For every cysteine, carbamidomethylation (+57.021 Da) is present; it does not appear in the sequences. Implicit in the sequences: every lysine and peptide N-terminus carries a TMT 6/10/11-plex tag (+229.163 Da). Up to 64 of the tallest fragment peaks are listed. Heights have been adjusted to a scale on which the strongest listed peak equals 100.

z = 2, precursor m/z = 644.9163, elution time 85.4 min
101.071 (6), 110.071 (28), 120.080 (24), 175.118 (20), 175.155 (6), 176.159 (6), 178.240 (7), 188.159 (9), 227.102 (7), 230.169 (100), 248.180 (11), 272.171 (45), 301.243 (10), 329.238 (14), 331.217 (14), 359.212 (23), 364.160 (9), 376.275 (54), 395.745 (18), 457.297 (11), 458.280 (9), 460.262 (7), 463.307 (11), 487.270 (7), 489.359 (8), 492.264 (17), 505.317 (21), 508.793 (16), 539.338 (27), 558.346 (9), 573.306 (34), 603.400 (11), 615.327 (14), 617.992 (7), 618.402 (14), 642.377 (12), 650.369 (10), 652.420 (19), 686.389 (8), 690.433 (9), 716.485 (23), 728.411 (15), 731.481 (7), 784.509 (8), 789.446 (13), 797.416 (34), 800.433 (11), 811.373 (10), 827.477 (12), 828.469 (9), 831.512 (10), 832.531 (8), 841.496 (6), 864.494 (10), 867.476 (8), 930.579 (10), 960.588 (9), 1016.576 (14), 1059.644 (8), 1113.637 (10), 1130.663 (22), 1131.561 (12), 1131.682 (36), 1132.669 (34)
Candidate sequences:
#1 VQTILEK 0.99
Mods: only the fixed ones; Calculated monoisotopic mass: 1287.8168 Da; Explained intensity: 26%; Protein match: BAG cochaperone 3 (BAG3, A0ABI7WYZ1); Organism: Felis catus
Fragment annotation:
101.071: imm. Q
230.169: tag ion
301.243: a1
329.238: b1
376.275: y1
457.297: b2
505.317: y2
558.346: b3
618.402: y3
731.481: y4
784.509: b5
832.531: y5
960.588: y6

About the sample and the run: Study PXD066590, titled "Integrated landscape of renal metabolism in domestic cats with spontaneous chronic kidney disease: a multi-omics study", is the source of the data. The origin of the sample is Felis catus. The digestion used trypsin. Source instrument: Orbitrap Fusion Lumos.